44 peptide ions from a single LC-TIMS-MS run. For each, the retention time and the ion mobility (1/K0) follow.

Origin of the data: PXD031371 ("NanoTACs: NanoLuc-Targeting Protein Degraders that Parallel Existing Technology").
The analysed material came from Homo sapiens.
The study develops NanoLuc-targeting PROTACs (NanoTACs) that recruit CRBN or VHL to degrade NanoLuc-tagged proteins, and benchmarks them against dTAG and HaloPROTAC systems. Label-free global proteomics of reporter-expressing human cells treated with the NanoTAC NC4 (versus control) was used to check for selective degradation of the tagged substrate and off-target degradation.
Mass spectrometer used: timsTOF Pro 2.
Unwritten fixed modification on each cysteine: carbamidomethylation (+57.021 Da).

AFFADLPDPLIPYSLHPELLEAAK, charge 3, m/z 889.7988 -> 1/K0 1.024, RT 112.1 min
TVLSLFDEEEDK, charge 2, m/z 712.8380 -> 1/K0 0.985, RT 87.5 min
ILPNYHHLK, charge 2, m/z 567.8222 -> 1/K0 0.878, RT 37.1 min
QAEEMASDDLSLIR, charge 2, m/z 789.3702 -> 1/K0 1.013, RT 78.9 min
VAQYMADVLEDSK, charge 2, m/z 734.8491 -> 1/K0 0.998, RT 75.4 min
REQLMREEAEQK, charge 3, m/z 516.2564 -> 1/K0 0.787, RT 13.5 min
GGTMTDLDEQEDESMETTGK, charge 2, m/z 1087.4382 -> 1/K0 1.159, RT 62.6 min
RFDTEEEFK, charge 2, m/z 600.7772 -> 1/K0 0.894, RT 43.7 min
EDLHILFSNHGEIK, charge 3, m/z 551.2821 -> 1/K0 0.822, RT 69.2 min
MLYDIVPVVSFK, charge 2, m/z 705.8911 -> 1/K0 0.987, RT 102.8 min
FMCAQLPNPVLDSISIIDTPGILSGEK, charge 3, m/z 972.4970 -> 1/K0 1.049, RT 115.1 min
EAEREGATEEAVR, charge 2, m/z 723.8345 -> 1/K0 0.954, RT 13.4 min
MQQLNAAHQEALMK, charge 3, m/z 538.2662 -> 1/K0 0.844, RT 48.4 min
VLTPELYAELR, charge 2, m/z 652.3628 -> 1/K0 0.946, RT 85.3 min
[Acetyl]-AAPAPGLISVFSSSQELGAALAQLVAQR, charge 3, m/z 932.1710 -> 1/K0 1.182, RT 118.9 min
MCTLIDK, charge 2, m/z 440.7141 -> 1/K0 0.794, RT 43.9 min
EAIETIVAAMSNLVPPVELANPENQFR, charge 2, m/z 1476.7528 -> 1/K0 1.396, RT 118.3 min
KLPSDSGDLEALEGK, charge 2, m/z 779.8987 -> 1/K0 1.014, RT 63.0 min
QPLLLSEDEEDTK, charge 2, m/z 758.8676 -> 1/K0 1.004, RT 62.7 min
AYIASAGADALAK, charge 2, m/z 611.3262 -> 1/K0 0.898, RT 56.0 min
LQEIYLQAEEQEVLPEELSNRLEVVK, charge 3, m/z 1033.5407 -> 1/K0 1.051, RT 102.1 min
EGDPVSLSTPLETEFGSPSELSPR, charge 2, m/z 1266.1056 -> 1/K0 1.269, RT 99.5 min
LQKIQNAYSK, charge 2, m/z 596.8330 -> 1/K0 0.915, RT 57.2 min
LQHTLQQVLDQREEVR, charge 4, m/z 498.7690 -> 1/K0 0.805, RT 61.1 min
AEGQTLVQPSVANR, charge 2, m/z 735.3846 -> 1/K0 1.001, RT 48.8 min
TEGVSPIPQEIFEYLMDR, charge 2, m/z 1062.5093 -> 1/K0 1.183, RT 115.3 min
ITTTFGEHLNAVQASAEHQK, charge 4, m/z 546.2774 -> 1/K0 0.860, RT 57.3 min
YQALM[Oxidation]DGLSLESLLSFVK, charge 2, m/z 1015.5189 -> 1/K0 1.170, RT 115.3 min
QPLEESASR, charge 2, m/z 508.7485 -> 1/K0 0.814, RT 14.8 min
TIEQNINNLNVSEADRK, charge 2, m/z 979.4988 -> 1/K0 1.132, RT 59.1 min
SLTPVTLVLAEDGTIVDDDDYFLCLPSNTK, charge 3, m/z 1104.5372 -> 1/K0 1.073, RT 116.9 min
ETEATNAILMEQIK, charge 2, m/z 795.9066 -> 1/K0 1.026, RT 75.9 min
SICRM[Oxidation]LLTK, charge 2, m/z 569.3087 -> 1/K0 0.863, RT 62.9 min
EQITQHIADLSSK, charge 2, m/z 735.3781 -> 1/K0 0.979, RT 55.5 min
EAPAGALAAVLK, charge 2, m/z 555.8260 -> 1/K0 0.850, RT 79.8 min
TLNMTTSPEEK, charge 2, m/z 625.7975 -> 1/K0 0.913, RT 42.2 min
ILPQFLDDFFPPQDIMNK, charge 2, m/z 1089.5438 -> 1/K0 1.196, RT 112.9 min
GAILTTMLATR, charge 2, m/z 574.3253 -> 1/K0 0.896, RT 80.3 min
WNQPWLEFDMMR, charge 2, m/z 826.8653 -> 1/K0 1.014, RT 105.3 min
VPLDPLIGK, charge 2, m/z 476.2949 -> 1/K0 0.816, RT 74.0 min
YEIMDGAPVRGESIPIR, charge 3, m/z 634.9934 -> 1/K0 0.878, RT 78.2 min
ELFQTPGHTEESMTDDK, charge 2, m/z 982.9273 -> 1/K0 1.093, RT 59.1 min
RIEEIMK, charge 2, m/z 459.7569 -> 1/K0 0.822, RT 34.3 min
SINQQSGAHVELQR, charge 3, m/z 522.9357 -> 1/K0 0.806, RT 38.7 min